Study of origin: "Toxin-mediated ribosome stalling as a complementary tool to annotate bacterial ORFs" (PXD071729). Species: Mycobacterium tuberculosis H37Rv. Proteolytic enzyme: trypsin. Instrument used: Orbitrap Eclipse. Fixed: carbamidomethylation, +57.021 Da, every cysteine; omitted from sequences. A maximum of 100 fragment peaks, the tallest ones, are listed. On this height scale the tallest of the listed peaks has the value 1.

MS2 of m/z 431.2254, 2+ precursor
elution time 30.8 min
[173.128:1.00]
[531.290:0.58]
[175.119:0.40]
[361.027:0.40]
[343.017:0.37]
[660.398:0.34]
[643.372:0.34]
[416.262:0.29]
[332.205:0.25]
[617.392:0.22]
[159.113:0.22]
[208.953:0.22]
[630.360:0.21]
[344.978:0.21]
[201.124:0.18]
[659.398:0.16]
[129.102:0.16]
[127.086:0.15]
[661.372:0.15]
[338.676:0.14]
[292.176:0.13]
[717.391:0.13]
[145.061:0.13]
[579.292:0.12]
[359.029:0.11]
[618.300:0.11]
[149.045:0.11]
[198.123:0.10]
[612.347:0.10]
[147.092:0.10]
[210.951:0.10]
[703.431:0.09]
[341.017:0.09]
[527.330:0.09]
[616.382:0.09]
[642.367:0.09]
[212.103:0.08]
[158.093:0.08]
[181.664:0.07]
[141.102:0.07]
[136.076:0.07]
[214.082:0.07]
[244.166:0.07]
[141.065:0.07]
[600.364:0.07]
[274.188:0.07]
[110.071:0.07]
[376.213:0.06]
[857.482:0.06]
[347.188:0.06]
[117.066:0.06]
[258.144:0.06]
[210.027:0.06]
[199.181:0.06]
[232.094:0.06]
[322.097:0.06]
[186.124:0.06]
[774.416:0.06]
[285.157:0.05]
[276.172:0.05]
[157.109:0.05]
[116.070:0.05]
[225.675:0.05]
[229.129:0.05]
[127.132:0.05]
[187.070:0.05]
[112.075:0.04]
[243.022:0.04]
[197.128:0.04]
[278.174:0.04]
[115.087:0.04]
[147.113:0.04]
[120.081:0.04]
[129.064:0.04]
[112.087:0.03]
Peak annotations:
  112.087 Imm-R-NH3
  117.066 a2
  145.061 b2
  157.109 y1-H2O
  158.093 y1-NH3
  175.119 y1
  214.082 b3-H2O
  232.094 b3
  416.262 y3
  531.290 y4
  612.347 y5-H2O
  630.360 y5
  717.391 y6
  774.416 y7
Proposed peptide: SGSVDQLR - 0.99
Mods: none; Elemental formula: C34H60N12O14; Precursor mass error: +1.2 ppm; Matched intensity: 23%; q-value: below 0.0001; From protein: Nucleoside triphosphate pyrophosphohydrolase (mazG, P96379); Order not fixed by the main ion series: Q6-L7